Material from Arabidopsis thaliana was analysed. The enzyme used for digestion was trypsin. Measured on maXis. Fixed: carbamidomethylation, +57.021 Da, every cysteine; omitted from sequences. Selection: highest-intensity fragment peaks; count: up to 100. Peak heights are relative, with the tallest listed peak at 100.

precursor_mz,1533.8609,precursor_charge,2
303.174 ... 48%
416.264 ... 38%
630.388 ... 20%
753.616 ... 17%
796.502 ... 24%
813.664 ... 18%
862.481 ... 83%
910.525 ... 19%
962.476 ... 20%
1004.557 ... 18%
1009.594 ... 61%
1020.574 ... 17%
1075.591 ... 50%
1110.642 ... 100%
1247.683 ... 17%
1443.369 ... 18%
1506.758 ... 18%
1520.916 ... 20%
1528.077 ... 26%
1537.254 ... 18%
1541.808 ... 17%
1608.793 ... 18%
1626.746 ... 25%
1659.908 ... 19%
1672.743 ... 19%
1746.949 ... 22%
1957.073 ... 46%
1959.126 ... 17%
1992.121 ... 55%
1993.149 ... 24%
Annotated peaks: y_2+ (303.174); y_3+ (416.264); y_5+ (630.388); y_7+ (862.481); y_10+ (1075.591); y_12+ (1247.683); y_16+ (1659.908); y_17+ (1746.949); y_19+ (1957.073); b_8+ (910.525); b_9+ (1009.594); b_10+ (1110.642); b_14+ (1520.916); b_19+ (1992.121); y_20-H2O++ (1020.574)
Peptide call: VQDLLLLDVTPLSLGLETAGGVMTTLIQR (90%)
Mods: none
Molecular formula: C136H236N34O43S
Calculated mass: 3065.7046 Da
Precursor mass error: +0.9 ppm
Share of listed intensity explained: 67%
Protein match: Heat shock 70 kDa protein 2 (HSP70-2, P22954)
Organism: Arabidopsis thaliana
Order not shown by the fragments: V1-D8, P11-L12, G15-E17, T18-A19, G20-V22, M23-T24, T25-L26, Q28-R29